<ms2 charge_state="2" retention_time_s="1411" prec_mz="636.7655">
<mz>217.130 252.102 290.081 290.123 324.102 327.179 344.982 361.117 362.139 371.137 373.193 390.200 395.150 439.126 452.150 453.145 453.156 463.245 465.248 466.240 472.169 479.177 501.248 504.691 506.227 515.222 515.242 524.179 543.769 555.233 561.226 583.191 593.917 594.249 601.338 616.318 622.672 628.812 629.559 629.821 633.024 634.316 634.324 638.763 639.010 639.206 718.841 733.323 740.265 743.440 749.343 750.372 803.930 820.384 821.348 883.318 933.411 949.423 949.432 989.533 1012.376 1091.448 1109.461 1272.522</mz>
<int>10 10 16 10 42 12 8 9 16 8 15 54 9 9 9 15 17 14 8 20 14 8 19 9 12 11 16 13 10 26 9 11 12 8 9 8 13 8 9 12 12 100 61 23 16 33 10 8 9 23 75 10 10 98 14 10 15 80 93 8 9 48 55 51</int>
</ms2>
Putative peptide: YC[Carbamidomethyl]EADPFEGGK [0.99]
Elemental formula: C55H77N13O20S
Share of listed intensity explained: 52%
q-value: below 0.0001
Source protein: Phosphoribosylformylglycinamidine synthase subunit PurL (purL, Q57DR8)
Observed mass: 1271.516 Da
Stretches of unproven order: P6-F7, G9-K11
Identified fragments:
mz,ion
290.081,int C[Carbamidomethyl]E
324.102,b2
361.117,int C[Carbamidomethyl]EA
390.200,y4
453.145,b3
524.179,b4
555.233,y10++
616.318,y6-H2O
634.316,y6
639.206,b5
749.343,y7
820.384,y8
883.318,b7
949.423,y9
1012.376,b8
1091.448,y10-H2O
1109.461,y10
1272.522,precursor

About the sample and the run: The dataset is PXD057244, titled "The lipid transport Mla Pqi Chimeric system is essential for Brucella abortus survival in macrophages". The sample analysed here came from Brucella abortus. The proteins were cleaved with trypsin. The peptides were measured on timsTOF Pro.